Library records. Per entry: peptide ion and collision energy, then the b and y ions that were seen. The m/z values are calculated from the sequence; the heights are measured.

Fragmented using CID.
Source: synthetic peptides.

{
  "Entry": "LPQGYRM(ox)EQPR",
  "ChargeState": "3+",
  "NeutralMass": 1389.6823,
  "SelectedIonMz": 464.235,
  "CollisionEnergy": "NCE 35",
  "mz": [175.119, 211.144, 272.172, 338.658, 339.203, 358.198, 396.224, 400.230, 416.708, 431.716, 496.237, 498.240, 526.751, 529.273, 559.287, 560.266, 590.780, 608.793, 639.306, 676.308, 715.389],
  "ab": [1, 4, 2, 1, 2, 1, 1, 2, 2, 4, 1, 3, 42, 1, 9, 2, 97, 1, 100, 1, 1],
  "assignment": ["y_1", "b_2", "y_2", "y_5^2", "b_3", "b_6^2", "b_4", "y_3", "y_6^2", "b_7^2", "b_8^2", "y_7^2", "y_8^2", "y_4", "b_5", "b_9^2", "y_9^2", "b_10^2", "y_10^2", "y_5", "b_6"]
}

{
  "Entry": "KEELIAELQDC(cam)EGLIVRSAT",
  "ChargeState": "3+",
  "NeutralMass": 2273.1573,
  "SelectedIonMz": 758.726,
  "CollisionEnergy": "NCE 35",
  "mz": [250.639, 258.145, 267.156, 278.135, 307.181, 323.698, 380.240, 387.187, 407.221, 434.236, 463.763, 473.272, 500.271, 527.793, 533.304, 553.287, 585.306, 613.356, 646.388, 665.321, 674.830, 684.393, 729.843, 731.372, 758.353, 813.435, 814.895, 816.494, 831.412, 871.438, 920.972, 926.519, 944.496, 945.536, 999.022, 1009.017, 1042.538, 1054.578, 1073.538, 1078.057, 1105.567, 1169.605, 1220.594, 1329.635, 1458.678, 1461.737, 1628.784, 1840.936],
  "ab": [1, 4, 11, 4, 1, 2, 2, 18, 4, 33, 5, 9, 13, 13, 43, 9, 14, 37, 52, 20, 16, 49, 77, 100, 1, 38, 49, 14, 11, 70, 61, 22, 71, 36, 45, 11, 44, 14, 16, 96, 3, 9, 6, 2, 1, 1, 1, 1],
  "assignment": ["b_4^2", "b_2", "y_5^2", "y_3", "b_5^2", "y_6^2", "y_7^2", "b_3", "b_7^2", "y_4", "b_8^2", "y_9^2", "b_4", "b_9^2", "y_5", "y_10^2", "b_10^2", "b_5", "y_6", "b_11^2", "y_12^2", "b_6", "b_12^2", "y_13^2", "b_13^2", "b_7", "b_14^2", "y_8", "y_15^2", "b_15^2", "b_16^2", "b_8", "y_17^2", "y_9", "b_17^2", "y_18^2", "b_18^2", "b_9", "y_19^2", "b_19^2", "y_10", "b_10", "y_11", "b_11", "b_12", "y_13", "b_14", "b_16"]
}

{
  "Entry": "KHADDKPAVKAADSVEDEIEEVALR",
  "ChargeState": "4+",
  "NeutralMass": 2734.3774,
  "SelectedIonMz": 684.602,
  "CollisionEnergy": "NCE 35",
  "mz": [229.658, 232.454, 266.161, 284.130, 288.203, 288.484, 294.179, 321.507, 337.198, 348.177, 358.701, 359.240, 364.205, 411.563, 415.243, 432.222, 449.905, 452.225, 458.309, 478.916, 479.764, 481.756, 511.939, 537.277, 567.252, 581.322, 587.351, 593.295, 601.799, 616.841, 648.669, 651.333, 674.004, 674.354, 695.347, 716.394, 723.718, 752.362, 767.405, 787.881, 792.400, 800.403, 816.734, 823.399, 829.478, 831.926, 863.437, 887.447, 889.439, 936.981, 953.961, 958.520, 962.505, 972.500, 1010.503, 1073.547, 1090.600, 1139.545, 1142.587, 1161.637, 1202.590, 1224.598, 1232.675, 1235.619, 1281.140, 1301.658],
  "ab": [1, 1, 1, 2, 22, 22, 2, 2, 2, 2, 3, 23, 1, 3, 6, 2, 3, 6, 25, 1, 4, 3, 6, 6, 11, 7, 37, 20, 11, 60, 16, 10, 51, 73, 6, 65, 4, 12, 22, 19, 14, 10, 100, 15, 30, 17, 15, 8, 24, 10, 26, 6, 17, 2, 18, 4, 1, 6, 2, 1, 1, 1, 1, 1, 1, 1],
  "assignment": ["y_4^2", "b_6^3", "b_2", "b_5^2", "y_2", "b_8^3", "y_5^2", "b_9^3", "b_3", "b_6^2", "y_6^2", "y_3", "b_10^3", "b_12^3", "y_7^2", "b_8^2", "b_13^3", "b_4", "y_4", "b_14^3", "y_8^2", "b_9^2", "b_15^3", "y_9^2", "b_5", "b_11^2", "y_5", "b_17^3", "y_10^2", "b_12^2", "y_18^3", "y_11^2", "b_19^3", "b_13^2", "b_6", "y_6", "y_20^3", "y_13^2", "b_15^2", "y_14^2", "b_7", "y_22^3", "b_23^3", "y_15^2", "y_7", "b_16^2", "b_8", "y_16^2", "b_17^2", "y_17^2", "b_18^2", "y_8", "b_9", "y_18^2", "b_19^2", "y_9", "b_10", "b_21^2", "y_21^2", "b_11", "y_10", "b_23^2", "b_12", "y_23^2", "b_24^2", "y_11"]
}

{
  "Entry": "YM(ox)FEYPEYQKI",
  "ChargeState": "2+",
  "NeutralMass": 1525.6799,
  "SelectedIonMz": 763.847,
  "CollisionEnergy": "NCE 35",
  "mz": [260.197, 311.106, 388.255, 389.211, 458.174, 535.264, 551.319, 587.217, 608.798, 680.361, 682.316, 698.300, 750.280, 777.414, 847.333, 940.477, 976.376, 1069.520, 1139.439, 1216.589, 1267.498, 1363.624, 1395.593],
  "ab": [10, 27, 7, 1, 12, 1, 18, 30, 1, 4, 7, 3, 41, 100, 2, 56, 13, 21, 14, 82, 27, 1, 1],
  "assignment": ["y_2", "b_2", "y_3", "y_6^2", "b_3", "y_8^2", "y_4", "b_4", "y_9^2", "y_5", "y_10^2", "b_10^2", "b_5", "y_6", "b_6", "y_7", "b_7", "y_8", "b_8", "y_9", "b_9", "y_10", "b_10"]
}

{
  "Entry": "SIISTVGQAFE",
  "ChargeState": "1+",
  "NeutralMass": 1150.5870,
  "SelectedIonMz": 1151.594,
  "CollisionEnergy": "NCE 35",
  "mz": [366.166, 401.239, 494.225, 502.287, 551.246, 601.356, 650.314, 658.377, 751.362, 786.436, 838.394, 857.473, 951.478, 1004.541],
  "ab": [1, 2, 4, 2, 12, 12, 14, 4, 21, 24, 33, 100, 25, 51],
  "assignment": ["y_3", "b_4", "y_4", "b_5", "y_5", "b_6", "y_6", "b_7", "y_7", "b_8", "y_8", "b_9", "y_9", "b_10"]
}

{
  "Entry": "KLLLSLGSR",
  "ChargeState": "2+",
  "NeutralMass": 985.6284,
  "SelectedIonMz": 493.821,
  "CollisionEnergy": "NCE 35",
  "mz": [175.119, 234.681, 242.186, 262.151, 316.690, 319.172, 355.270, 373.232, 429.774, 432.257, 468.354, 519.289, 555.386, 632.373, 668.471, 725.492, 745.457, 812.524, 858.541],
  "ab": [1, 1, 10, 2, 1, 11, 9, 1, 1, 11, 17, 46, 3, 47, 6, 1, 100, 2, 74],
  "assignment": ["y_1", "b_4^2", "b_2", "y_2", "y_6^2", "y_3", "b_3", "y_7^2", "y_8^2", "y_4", "b_4", "y_5", "b_5", "y_6", "b_6", "b_7", "y_7", "b_8", "y_8"]
}

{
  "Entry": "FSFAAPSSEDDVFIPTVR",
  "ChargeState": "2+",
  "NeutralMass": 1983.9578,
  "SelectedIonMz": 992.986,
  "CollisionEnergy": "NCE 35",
  "mz": [375.235, 382.176, 453.213, 472.288, 524.250, 585.372, 595.806, 621.303, 639.322, 682.838, 708.335, 731.365, 732.440, 766.883, 795.367, 802.402, 831.509, 875.936, 919.452, 924.410, 946.536, 1039.437, 1061.563, 1154.464, 1190.605, 1253.532, 1277.637, 1364.669, 1400.600, 1461.722, 1513.685, 1532.759, 1603.796, 1610.737, 1711.785, 1750.865, 1810.853],
  "ab": [1, 1, 2, 83, 11, 16, 1, 1, 1, 1, 1, 18, 22, 10, 1, 1, 4, 7, 1, 2, 3, 1, 6, 2, 4, 9, 4, 4, 8, 100, 56, 10, 2, 1, 1, 1, 2],
  "assignment": ["y_3", "b_3", "b_4", "y_4", "b_5", "y_5", "y_10^2", "b_6", "y_11^2", "y_12^2", "b_7", "y_13^2", "y_6", "y_14^2", "b_8", "y_15^2", "y_7", "y_16^2", "y_17^2", "b_9", "y_8", "b_10", "y_9", "b_11", "y_10", "b_12", "y_11", "y_12", "b_13", "y_13", "b_14", "y_14", "y_15", "b_15", "b_16", "y_16", "b_17"]
}